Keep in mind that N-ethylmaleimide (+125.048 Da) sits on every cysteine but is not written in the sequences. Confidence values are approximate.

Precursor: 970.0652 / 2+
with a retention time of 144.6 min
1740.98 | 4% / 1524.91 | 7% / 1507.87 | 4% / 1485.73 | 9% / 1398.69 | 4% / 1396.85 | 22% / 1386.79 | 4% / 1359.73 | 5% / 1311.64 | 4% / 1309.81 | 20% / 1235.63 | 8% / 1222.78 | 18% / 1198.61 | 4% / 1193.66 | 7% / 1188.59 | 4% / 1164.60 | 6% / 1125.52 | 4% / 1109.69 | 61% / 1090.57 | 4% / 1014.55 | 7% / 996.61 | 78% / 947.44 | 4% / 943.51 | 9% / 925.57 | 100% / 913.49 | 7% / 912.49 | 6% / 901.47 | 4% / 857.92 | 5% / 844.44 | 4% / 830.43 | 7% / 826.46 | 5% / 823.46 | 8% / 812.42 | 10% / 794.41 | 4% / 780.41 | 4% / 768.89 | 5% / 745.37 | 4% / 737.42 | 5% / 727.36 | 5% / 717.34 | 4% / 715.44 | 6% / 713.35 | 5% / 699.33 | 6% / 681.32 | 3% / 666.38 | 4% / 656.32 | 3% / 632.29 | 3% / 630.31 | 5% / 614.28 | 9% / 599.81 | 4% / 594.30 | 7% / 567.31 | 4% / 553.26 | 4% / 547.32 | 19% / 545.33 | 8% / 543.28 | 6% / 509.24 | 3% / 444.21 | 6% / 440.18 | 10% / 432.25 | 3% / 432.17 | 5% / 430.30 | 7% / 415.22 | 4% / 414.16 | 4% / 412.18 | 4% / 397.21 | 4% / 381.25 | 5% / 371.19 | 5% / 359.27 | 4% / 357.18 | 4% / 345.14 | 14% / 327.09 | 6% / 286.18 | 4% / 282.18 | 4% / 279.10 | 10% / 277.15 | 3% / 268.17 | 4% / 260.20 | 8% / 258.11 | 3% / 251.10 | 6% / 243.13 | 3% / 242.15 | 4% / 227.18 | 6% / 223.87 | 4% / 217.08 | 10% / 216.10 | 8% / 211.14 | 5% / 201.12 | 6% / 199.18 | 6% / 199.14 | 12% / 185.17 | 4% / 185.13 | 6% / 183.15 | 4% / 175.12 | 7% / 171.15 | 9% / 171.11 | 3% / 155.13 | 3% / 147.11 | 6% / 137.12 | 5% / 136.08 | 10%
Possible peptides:
- VVSQ(deam)QSSLLAPIAVDAVLK [very high]
Modifications: deamidation on Q4; Precursor error: +6.2 ppm; Matched intensity: 65%; Backbone bonds with an ion: 15 of 18; Source protein: T-complex protein 1 subunit delta (CCT4, Q9VK69); Protein positions: 168-186; Stretches of unproven order: P11-I12, A13-V14
Peak labels:
* 147.11 = y1
* 171.11 = internal AV
* 171.15 = a2
* 183.15 = internal PI-CO
* 185.13 = internal LA
* 199.14 = b2
* 199.18 = internal LL-CO
* 201.12 = internal SL
* 211.14 = internal PI
* 216.10 = internal QS
* 217.08 = internal SQ(deam)
* 227.18 = internal LL
* 258.11 = internal Q(deam)Q
* 260.20 = y2
* 268.17 = b3-H2O
* 282.18 = internal LAP
* 286.18 = b3
* 345.14 = internal SQ(deam)Q
* 357.18 = internal AVDA
* 359.27 = y3
* 381.25 = internal PIAV
* 397.21 = b4-H2O
* 415.22 = b4
* 430.30 = y4
* 432.17 = internal SQ(deam)QS
* 444.21 = internal VSQ(deam)Q
* 543.28 = b5
* 545.33 = y5
* 567.31 = internal PIAVDA
* 630.31 = b6
* 699.33 = b7-H2O
* 715.44 = y7
* 717.34 = b7
* 812.42 = b8-H2O
* 830.43 = b8
* 925.57 = y9
* 943.51 = b9
* 996.61 = y10
* 1014.55 = b10
* 1109.69 = y11
* 1222.78 = y12
* 1309.81 = y13
* 1396.85 = y14
* 1507.87 = y15-NH3
* 1524.91 = y15
* 1740.98 = y17

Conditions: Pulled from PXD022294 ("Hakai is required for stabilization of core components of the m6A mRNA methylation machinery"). Organism of origin: Drosophila melanogaster. Recorded for this sample: strain: S2R+; material: cells; silac mix: Hakai knockdown (heavy) vs lacZ control knockdown (light), forward. The proteins were cleaved with trypsin. The instrument was Q Exactive Plus, and the fragmentation method was HCD.